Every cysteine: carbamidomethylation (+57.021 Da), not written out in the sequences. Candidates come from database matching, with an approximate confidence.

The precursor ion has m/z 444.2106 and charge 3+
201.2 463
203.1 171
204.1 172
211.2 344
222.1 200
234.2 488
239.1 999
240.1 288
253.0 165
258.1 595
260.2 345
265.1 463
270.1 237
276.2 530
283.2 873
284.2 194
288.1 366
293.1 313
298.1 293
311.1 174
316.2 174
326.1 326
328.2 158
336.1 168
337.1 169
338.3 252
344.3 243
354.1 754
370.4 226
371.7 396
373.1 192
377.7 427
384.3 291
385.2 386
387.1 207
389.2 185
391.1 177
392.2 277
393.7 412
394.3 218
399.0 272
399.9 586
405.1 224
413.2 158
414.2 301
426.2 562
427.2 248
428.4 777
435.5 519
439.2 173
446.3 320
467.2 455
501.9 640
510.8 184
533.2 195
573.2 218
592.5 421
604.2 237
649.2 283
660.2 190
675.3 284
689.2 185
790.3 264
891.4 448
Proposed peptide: FYETDAAKEEK (99%)
Modified residues: none
Mass error: +0.8 ppm
Intensity explained: 25%
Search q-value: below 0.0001
Order taken from the database: E10-K11
Ion assignments:
283.2	a2+
399.9	b7++
276.2	y2+
891.4	y8+
592.5	y10++
446.3	y8++
298.1	y8+++
675.3	y6+
790.3	y7+
338.3	y6++
604.2	y5+
405.1	y3+
533.2	y4+
510.8	y9++
311.1	b2+
203.1	y3++

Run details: Derived from Bacillus subtilis subsp. subtilis NCIB 3610 = ATCC 6051 = DSM 10. Time-resolved study of metabolic remodeling during pellicle biofilm development in Bacillus subtilis, combining metabolomics, transcriptomics and proteomics. Biofilm cells were sampled at time points from 8 to 32 hours of growth; these runs are proteomic analyses of late biofilm time points. Proteins were digested with trypsin. Fragmentation method: HCD. Fragments were measured at unit resolution, so match them within 0.5 m/z.